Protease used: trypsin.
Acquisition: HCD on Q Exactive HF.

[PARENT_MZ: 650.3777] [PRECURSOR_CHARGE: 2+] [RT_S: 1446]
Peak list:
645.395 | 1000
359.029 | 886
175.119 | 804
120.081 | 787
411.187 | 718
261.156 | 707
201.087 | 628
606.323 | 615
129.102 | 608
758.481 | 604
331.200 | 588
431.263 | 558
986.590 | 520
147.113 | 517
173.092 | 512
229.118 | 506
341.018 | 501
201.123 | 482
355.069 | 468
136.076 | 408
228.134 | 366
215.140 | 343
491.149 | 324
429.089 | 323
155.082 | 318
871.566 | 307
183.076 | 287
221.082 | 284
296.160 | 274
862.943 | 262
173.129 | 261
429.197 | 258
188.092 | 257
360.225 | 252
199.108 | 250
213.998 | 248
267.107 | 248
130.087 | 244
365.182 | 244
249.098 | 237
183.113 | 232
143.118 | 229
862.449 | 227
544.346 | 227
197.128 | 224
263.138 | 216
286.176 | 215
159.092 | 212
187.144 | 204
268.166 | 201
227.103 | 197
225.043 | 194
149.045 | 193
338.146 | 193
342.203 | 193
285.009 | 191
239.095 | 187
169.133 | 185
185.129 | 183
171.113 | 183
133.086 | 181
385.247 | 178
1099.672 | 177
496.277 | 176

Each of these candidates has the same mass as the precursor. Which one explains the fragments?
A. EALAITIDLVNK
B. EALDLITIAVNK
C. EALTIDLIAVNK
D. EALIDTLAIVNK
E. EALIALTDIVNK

B. A count of matched b and y ions gives 6 for A, 12 for B, 8 for C, 8 for D and 6 for E.

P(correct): 99%
Annotated peaks: 147.113 -> y1, 261.156 -> y2, 360.225 -> y3, 431.263 -> y4, 544.346 -> y5, 645.395 -> y6, 758.481 -> y7, 871.566 -> y8, 986.590 -> y9, 1099.672 -> y10, 201.087 -> b2, 429.197 -> b4, 129.102 -> y1-H2O, 130.087 -> y1-NH3, 183.076 -> b2-H2O, 296.160 -> b3-H2O, 411.187 -> b4-H2O, 173.092 -> a2, 286.176 -> a3, 342.203 -> internal-LDL, 385.247 -> internal-TIAV